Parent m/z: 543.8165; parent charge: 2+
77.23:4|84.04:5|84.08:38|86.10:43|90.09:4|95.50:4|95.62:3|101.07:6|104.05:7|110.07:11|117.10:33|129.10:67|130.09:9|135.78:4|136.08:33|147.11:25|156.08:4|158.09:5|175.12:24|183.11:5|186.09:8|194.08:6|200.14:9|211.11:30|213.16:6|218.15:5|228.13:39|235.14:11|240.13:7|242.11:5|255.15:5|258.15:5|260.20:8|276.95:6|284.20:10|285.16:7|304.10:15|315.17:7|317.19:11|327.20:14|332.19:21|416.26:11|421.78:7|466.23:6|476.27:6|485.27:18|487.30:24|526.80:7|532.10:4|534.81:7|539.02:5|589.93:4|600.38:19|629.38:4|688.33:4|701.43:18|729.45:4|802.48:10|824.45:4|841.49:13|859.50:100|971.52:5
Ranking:
1) VQGTTLAVAAR: near certain, 99%
Chemical formula: C46H83N15O15
Precursor error: -0.8 ppm
Share of listed intensity explained: 48%
Precursor neutral mass: 1085.618 Da
Fragment matches: imm(Q-NH3) (84.04), imm(L/I) (86.10), imm(Q) (101.07), y1-NH3+ (158.09), y1+ (175.12), int. QG (186.09), a2+ (200.14), b2-NH3+ (211.11), b2+ (228.13), int. LAV (284.20), b3+ (285.16), y3+ (317.19), y4+ (416.26), y10-H2O++ (485.27), y5+ (487.30), parent-H2O++ (534.81), y6+ (600.38), y7+ (701.43), y8+ (802.48), b9-NH3+ (824.45), y9+ (859.50)

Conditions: The origin of the sample is Maribacter sp. MAR_2009_72. Conditions of this sample: strain: MAR_2009_72 (DSM 29384); material: cells; medium: HaHa_100V with 0.3 g/L casamino acids; treatment: galactose; dose: 2 g/L; time: harvest at OD600 0.25. Enzymatic digestion was performed using trypsin. The fragmentation method was HCD, and the measurements were made on Q Exactive HF.